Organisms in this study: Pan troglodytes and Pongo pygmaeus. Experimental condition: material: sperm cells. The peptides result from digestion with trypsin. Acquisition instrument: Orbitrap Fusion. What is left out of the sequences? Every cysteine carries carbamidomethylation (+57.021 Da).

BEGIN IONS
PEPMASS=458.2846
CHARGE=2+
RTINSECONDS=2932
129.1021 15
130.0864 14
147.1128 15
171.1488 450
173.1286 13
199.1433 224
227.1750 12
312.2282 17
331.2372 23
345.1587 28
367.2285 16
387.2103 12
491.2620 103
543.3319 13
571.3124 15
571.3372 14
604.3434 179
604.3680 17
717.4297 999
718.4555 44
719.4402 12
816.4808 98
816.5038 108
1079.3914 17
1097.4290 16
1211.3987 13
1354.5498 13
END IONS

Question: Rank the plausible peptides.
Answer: VVLLCALK, probability 99%

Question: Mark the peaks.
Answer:
mz,ion
717.4297,y6
171.1488,a2
199.1433,b2
604.3434,y5
816.5038,y7
491.2620,y4
345.1587,internal LCA
331.2372,y3
312.2282,b3
147.1128,y1
129.1021,y1-H2O
130.0864,y1-NH3
227.1750,internal LL

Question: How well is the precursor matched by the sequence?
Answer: From the calculated m/z, 458.2884, an error of -8.4 ppm follows.

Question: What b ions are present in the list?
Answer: b2 and b3.

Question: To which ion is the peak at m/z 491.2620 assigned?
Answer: Peak m/z 491.2620 -> y4: the last 4 residues (CALK), charge 1+.

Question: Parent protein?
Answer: F-actin-capping protein subunit alpha (CAPZA3, G2HI32, Pan troglodytes), residues 119 to 126.